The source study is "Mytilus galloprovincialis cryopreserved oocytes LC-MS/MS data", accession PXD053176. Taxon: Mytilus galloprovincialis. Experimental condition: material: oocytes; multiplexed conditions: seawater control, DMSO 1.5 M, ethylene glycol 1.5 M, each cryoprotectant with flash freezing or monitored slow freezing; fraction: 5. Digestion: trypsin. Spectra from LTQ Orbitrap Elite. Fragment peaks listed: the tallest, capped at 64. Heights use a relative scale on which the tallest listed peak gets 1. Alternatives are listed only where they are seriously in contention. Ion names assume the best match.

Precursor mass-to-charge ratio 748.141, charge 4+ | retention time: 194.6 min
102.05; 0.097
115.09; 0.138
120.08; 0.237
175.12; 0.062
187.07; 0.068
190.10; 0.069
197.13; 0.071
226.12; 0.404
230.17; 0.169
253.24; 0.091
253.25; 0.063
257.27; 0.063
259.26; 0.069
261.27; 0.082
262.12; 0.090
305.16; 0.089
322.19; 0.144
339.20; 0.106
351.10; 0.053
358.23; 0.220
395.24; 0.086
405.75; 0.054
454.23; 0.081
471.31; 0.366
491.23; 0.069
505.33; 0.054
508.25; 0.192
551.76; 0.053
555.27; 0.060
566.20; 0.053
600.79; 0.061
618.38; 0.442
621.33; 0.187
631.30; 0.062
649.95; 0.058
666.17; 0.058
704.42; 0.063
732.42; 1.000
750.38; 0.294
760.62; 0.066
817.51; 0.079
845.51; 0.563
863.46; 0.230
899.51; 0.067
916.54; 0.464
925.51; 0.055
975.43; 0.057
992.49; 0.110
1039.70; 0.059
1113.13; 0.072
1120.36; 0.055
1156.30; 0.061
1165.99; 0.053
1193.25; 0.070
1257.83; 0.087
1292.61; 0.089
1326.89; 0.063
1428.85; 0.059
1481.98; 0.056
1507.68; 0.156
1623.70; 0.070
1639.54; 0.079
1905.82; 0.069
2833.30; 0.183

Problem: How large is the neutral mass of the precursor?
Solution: Mass (neutral) 2988.535 Da, computed as (m/z − 1.00728) × 4.

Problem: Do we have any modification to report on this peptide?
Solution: Yes, this peptide has a TMT 6/10/11-plex tag on the N-terminus.

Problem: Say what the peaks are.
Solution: {"175.12": "y1", "322.19": "y2", "226.12": "y3(2+)", "508.25": "y4", "621.33": "y5", "750.38": "y6", "863.46": "y7", "1292.61": "y11", "358.23": "b1", "471.31": "b2", "618.38": "b3", "732.42": "b4", "845.51": "b5", "916.54": "b6", "305.16": "y2-NH3", "491.23": "y4-NH3", "899.51": "b6-NH3", "704.42": "a4", "817.51": "a5", "187.07": "int. GE", "262.12": "int. FN", "339.20": "int. IPQ", "454.23": "int. PQID", "555.27": "int. PQIDT", "102.05": "imm E", "120.08": "imm F", "230.17": "intact tag"}

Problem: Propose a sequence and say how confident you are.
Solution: [TMT6plex]-QIFNLAIPQIDTNGNEELEIGEFR (99%)